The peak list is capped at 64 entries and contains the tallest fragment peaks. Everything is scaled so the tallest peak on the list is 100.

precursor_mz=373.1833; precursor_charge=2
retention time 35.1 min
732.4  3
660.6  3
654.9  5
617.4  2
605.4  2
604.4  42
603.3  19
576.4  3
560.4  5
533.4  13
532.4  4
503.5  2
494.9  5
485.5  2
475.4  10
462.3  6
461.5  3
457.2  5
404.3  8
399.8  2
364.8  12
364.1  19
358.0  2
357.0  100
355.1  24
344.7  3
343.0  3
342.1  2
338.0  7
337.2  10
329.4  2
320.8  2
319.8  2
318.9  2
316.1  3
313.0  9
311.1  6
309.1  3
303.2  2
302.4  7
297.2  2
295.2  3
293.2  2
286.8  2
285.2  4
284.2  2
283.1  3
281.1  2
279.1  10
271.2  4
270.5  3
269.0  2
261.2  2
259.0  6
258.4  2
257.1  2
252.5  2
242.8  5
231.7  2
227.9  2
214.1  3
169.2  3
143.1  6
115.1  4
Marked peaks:
y3 261.2
parent-H2O(2+) 364.1
y8 560.4
Interpretation: GAGGGAGGGGK, good
Modified residues: none
Calculated monoisotopic mass: 744.3515 Da
Precursor error: +0.8 ppm
Bond coverage: 2 of 10

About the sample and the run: Sampled organism(s): Trichonephila clavipes. Sample details: material: dragline silk. Proteolytic enzyme: trypsin. Acquisition instrument: LTQ Orbitrap. Low-resolution MS/MS; allow 0.5 m/z on fragment masses.